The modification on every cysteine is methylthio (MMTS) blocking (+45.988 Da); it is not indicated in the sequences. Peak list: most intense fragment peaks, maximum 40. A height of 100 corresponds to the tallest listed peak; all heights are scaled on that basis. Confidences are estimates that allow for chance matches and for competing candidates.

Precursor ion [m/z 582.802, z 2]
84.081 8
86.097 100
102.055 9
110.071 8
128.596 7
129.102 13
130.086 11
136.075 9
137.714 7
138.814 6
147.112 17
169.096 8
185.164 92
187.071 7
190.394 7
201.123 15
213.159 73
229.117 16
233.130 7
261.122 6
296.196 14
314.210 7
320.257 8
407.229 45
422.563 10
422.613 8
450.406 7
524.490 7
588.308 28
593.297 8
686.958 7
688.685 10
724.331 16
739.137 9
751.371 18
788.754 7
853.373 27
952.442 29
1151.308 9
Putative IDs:
1. VLVEMGEPYK (confidence 0.99)
Theoretical neutral mass: 1163.5896 Da | Intensity explained: 73% | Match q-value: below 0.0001 | Species: Diaphorina citri | Observed mass: 1163.589 Da | Order not shown by the fragments: V1-L2, G6-E7, P8-Y9
Fragment ions: 86.097 is imm L/I; 185.164 is a2; 213.159 is b2; 407.229 is y3; 952.442 is y8; 853.373 is y7; 147.112 is y1; 229.117 is int VE; 724.331 is y6; 201.123 is int VE-CO; 129.102 is y1-H2O; 130.086 is y1-NH3; 136.075 is imm Y; 102.055 is imm E; 593.297 is y5; 84.081 is imm K-NH3; 233.130 is int PY-CO; 187.071 is int GE; 261.122 is int PY

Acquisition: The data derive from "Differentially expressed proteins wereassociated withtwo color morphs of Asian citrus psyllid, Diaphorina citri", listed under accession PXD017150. Source organism: Diaphorina citri. Protein digestion was performed with trypsin. MS/MS acquired on Q Exactive.